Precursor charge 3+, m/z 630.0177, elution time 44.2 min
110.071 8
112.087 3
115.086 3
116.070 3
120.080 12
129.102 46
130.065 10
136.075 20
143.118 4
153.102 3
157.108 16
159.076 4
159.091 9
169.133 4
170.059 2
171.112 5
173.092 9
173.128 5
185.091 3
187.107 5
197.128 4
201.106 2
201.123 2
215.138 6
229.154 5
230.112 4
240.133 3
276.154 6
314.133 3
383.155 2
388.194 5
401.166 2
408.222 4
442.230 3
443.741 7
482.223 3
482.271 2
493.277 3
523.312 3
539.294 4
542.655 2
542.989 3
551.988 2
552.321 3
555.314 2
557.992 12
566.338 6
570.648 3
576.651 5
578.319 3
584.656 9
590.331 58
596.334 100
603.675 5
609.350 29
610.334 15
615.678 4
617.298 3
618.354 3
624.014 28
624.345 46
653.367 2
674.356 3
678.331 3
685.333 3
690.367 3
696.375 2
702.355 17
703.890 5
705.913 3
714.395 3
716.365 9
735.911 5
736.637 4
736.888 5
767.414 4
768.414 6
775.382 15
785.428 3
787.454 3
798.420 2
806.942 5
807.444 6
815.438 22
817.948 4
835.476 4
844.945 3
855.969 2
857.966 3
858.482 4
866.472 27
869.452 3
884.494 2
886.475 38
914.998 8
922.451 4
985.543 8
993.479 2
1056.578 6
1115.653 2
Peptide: RPVEGYLAVAVVRRSDT (prob. 0.99)
Formula: C82H138N26O25
Calculated monoisotopic mass: 1887.0326 Da
Mass error: -0.7 ppm
Bond coverage: 11 of 16
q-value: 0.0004
Species: Homo sapiens
Order not shown by the fragments: V11-R13, R14-T17
Ions assigned:
precursor-NH3+++	624.345
b_8+	886.475
precursor-H2O+++	624.014
y_16++	866.472
b_7+	815.438
Y immonium	136.075
b_6+	702.355
y_6-NH3+	716.365
b_9+	985.543
b_8++	443.741
y_14++	768.414
b_10+	1056.578
y_13++	703.890
a_8+	858.482
b_7++	408.222
y_15++	817.948
b_5+	539.294
R-NH3 immonium	112.087
a_6+	674.356
y_16-NH3++	857.966
b_13++	705.913
b_6-NH3+	685.333
y_5-NH3+	617.298
b_8-NH3+	869.452
b_9++	493.277
b_7-NH3+	798.420
b_4+	482.271
Likely also present: TPKDIKLTAFPSESVKE (3+, m/z 630.68): y_2+ 276.154, b_4+ 442.230, b_5+ 555.314, y_6+ 678.331, y_7+ 775.382, y_8+ 922.451

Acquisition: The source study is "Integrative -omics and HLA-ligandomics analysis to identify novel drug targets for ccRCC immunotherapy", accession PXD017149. The sample comes from Homo sapiens. Data were acquired on peptides that had not been treated with a protease. Tandem mass spectra were obtained on LTQ Orbitrap by means of HCD fragmentation.